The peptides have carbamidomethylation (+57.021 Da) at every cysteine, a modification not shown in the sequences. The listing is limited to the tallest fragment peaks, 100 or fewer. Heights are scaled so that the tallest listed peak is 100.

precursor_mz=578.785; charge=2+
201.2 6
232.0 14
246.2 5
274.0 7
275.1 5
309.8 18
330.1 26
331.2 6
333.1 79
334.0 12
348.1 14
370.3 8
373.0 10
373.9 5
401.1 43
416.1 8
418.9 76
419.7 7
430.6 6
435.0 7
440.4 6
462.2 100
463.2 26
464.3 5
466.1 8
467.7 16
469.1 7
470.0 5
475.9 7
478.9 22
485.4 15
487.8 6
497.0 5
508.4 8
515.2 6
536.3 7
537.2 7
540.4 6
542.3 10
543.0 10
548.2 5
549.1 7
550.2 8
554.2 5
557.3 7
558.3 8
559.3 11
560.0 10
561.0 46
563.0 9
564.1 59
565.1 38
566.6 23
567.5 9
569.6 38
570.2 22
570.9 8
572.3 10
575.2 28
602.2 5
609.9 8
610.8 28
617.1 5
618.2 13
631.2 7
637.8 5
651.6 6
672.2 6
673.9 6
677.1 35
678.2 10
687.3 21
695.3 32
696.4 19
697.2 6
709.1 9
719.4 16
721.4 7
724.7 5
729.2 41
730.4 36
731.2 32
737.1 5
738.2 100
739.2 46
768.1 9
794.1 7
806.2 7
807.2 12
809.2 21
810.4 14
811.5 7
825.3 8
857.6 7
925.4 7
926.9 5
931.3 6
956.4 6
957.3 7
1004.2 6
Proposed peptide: EAFAYLETGR
Probability correct: 99%
Mods: none | Calculated monoisotopic mass: 1155.5560 Da | Intensity explained: 50% | Bond coverage: 7 of 9 | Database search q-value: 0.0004 | Stretches of unproven order: E1-A2, G9-R10
Annotated peaks: y2+ 232.0, y3+ 333.1, y4+ 462.2, y5+ 575.2, y6+ 738.2, y7+ 809.2, y8+ 956.4, y8++ 478.9, b2+ 201.2, b3+ 348.1, b4+ 418.9, b6+ 695.3, b8+ 925.4, b3-H2O+ 330.1, b4-H2O+ 401.1, b5-H2O+ 564.1, b6-H2O+ 677.1, b7-H2O+ 806.2, parent-H2O++ 569.6, y4+ 13C 463.2, b6-H2O+ 13C 678.2, b6+ 13C 696.4, y6+ 13C 739.2

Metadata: Protease: trypsin. The fragmentation method was CID. Expect fragment mass errors of up to 0.5 m/z.